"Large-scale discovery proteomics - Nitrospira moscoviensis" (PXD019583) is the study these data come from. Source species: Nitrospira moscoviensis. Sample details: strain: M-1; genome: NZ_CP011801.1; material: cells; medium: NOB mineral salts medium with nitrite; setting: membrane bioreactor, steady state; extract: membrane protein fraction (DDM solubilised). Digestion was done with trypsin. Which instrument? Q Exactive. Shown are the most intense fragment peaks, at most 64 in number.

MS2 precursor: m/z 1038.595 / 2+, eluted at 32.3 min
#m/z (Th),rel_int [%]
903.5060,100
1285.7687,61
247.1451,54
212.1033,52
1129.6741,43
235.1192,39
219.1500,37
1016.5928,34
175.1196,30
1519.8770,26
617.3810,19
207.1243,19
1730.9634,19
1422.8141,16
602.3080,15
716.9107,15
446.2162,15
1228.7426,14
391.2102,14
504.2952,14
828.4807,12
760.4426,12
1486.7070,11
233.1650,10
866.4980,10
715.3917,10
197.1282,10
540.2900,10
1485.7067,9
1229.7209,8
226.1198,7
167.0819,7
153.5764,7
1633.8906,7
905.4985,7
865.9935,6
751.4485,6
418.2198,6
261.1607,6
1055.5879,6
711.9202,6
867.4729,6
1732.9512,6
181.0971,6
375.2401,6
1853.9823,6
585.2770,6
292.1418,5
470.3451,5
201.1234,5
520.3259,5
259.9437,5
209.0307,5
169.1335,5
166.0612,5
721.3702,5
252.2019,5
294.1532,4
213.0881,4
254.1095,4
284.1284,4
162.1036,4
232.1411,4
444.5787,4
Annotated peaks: y8 at 903.5060; y12 at 1285.7687; b2 at 247.1451; internal PN at 212.1033; y10 at 1129.6741; internal PH at 235.1192; a2 at 219.1500; y9 at 1016.5928; y1 at 175.1196; y14 at 1519.8770; internal PHGVLL at 617.3810; internal PH-28 at 207.1243; y16 at 1730.9634; y13 at 1422.8141; internal PNPHGV at 602.3080; internal PNPH at 446.2162; y11 at 1228.7426; internal PHGV at 391.2102; internal PHGVL at 504.2952; y14^2 at 760.4426; y16^2+i at 866.4980; internal VP at 197.1282; b5-17 at 540.2900; y16^2 at 865.9935; y13^2 at 711.9202; y3 at 375.2401; internal PHG at 292.1418; internal VT at 201.1234; internal VP-28 at 169.1335
Interpretation: FVVPNPHGVLLPGQFVTVR - confident
PTMs: none | Formula: C99H154N26O23 | Calculated monoisotopic mass: 2075.1680 Da | Intensity explained: 75% | Bond coverage: 11 of 18 | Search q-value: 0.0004 | Neutral mass: 2075.175 Da